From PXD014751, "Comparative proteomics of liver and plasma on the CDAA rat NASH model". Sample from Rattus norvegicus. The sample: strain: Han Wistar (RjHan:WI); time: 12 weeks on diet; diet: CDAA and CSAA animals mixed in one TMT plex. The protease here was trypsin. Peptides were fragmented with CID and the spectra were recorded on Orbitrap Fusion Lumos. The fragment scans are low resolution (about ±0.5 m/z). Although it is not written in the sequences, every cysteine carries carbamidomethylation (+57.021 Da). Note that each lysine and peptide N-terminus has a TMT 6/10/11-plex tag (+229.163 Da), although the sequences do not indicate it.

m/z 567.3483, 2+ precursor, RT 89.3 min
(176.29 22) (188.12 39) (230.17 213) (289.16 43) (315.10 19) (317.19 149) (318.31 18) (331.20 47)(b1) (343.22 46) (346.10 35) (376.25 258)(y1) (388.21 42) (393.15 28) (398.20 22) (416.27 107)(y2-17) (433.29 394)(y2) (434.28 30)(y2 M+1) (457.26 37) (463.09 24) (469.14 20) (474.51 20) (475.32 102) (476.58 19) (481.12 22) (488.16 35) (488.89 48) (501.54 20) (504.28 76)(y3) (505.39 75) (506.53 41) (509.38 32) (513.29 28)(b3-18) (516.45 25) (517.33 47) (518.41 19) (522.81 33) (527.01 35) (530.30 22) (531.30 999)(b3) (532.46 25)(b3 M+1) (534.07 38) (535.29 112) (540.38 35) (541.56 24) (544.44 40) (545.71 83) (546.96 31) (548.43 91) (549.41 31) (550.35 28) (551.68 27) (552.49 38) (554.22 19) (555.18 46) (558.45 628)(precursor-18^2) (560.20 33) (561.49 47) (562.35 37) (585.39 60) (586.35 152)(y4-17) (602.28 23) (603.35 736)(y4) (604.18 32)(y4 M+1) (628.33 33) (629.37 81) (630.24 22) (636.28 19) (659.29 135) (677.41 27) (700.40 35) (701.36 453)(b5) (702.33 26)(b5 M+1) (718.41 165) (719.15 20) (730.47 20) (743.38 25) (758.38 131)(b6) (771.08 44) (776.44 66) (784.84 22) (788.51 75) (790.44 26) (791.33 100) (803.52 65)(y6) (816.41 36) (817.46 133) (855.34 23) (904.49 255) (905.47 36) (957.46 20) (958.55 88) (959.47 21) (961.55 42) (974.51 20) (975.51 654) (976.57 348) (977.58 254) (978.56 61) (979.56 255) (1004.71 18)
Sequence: TAEVAGK
ID confidence: strong, 85%
Other contenders: none of these, very weak, 15%
Chemical formula: C44[13C]8H90N10[15N]2O15 | Matched intensity: 44% | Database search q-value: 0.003 | Source protein: AT hook containing transcription factor 1 (Ahctf1, A0A0G2K160) | Species: Rattus norvegicus